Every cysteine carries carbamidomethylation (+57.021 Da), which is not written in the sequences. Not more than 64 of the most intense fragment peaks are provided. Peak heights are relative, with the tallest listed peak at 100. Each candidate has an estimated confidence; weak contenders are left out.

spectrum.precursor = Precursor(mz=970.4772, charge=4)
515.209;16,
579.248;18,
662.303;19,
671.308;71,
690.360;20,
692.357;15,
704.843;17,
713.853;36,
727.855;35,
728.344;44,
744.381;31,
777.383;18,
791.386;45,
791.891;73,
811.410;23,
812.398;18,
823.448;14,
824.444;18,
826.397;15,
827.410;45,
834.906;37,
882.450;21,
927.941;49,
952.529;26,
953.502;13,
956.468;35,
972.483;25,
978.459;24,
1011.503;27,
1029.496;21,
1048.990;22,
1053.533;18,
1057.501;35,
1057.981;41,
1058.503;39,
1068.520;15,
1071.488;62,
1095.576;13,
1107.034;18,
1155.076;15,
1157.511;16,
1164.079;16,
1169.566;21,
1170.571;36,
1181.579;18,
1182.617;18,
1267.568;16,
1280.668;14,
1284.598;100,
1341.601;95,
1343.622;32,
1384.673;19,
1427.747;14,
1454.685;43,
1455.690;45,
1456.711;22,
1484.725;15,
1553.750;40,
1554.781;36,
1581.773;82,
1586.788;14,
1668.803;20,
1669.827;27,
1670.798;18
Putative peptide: ALIDW(kyn)HAAEGTDGIVIVGTTGESPTVNVDEHCELIR
Chance of being right: 0.80
Alternative assignments: -
Measured neutral mass: 3877.880 Da
Ions assigned: 662.303 b13-H2O²⁺, 671.308 b13²⁺, 690.360 y5, 727.855 b14²⁺, 777.383 b15²⁺, 791.386 y13²⁺, 791.891 y13²⁺+i, 811.410 b7, 826.397 y14-NH3²⁺, 827.410 y6, 834.906 y14²⁺, 882.450 b8, 927.941 y16²⁺, 953.502 b19-H2O²⁺, 956.468 y7, 978.459 y17²⁺, 1011.503 b9, 1048.990 y19-NH3²⁺, 1057.501 y19²⁺, 1068.520 b10, 1071.488 y8, 1107.034 y20²⁺, 1155.076 y21-NH3²⁺, 1169.566 b11, 1170.571 y9, 1267.568 y10-NH3, 1284.598 b12, 1341.601 b13, 1454.685 b14, 1455.690 b14+i, 1484.725 y12, 1553.750 b15, 1581.773 y13, 1586.788 b31-NH3²⁺, 1668.803 y14

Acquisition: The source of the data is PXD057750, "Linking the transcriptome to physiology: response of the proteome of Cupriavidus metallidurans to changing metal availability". The sample originates from Cupriavidus metallidurans CH34. Experimental condition: medium: Tris-buffered mineral salt medium with sodium gluconate. The enzyme used for digestion was trypsin. Recorded with HCD fragmentation (instrument: Orbitrap Exploris 480).